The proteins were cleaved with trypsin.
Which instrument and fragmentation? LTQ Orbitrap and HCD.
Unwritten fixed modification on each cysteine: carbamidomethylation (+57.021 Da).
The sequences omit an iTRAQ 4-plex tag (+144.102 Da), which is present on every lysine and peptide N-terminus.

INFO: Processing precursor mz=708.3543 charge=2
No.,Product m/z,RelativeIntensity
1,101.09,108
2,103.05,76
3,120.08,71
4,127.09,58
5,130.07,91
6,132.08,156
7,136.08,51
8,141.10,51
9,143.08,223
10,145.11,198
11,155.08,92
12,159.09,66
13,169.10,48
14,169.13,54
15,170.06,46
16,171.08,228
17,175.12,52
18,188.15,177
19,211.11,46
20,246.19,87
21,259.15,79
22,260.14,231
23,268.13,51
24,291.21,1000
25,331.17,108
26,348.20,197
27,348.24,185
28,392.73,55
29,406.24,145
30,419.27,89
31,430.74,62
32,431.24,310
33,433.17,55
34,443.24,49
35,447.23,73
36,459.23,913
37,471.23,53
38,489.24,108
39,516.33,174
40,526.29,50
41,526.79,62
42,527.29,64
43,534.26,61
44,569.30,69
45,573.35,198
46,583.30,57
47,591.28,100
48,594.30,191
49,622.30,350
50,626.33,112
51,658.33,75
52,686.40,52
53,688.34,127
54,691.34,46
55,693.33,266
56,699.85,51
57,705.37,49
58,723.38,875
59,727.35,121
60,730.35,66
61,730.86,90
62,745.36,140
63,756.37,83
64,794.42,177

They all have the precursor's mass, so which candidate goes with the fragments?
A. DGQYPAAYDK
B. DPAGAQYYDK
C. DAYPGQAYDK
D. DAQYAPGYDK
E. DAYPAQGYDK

DAQYAPGYDK, labeled D.

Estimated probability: 99%
Peak assignments:
127.09 → PG-CO internal
136.08 → imm(Y)
141.10 → AP-CO internal
145.11 → intact tag
155.08 → PG internal
169.10 → AP internal
260.14 → b1
291.21 → y1
331.17 → b2
406.24 → y2
431.24 → a3
433.17 → PGYD internal
459.23 → b3
534.26 → y8-H2O++
569.30 → y3
594.30 → a4
622.30 → b4
626.33 → y4
693.33 → b5
699.85 → prec-NH3++
705.37 → y5-H2O
723.38 → y5
794.42 → y6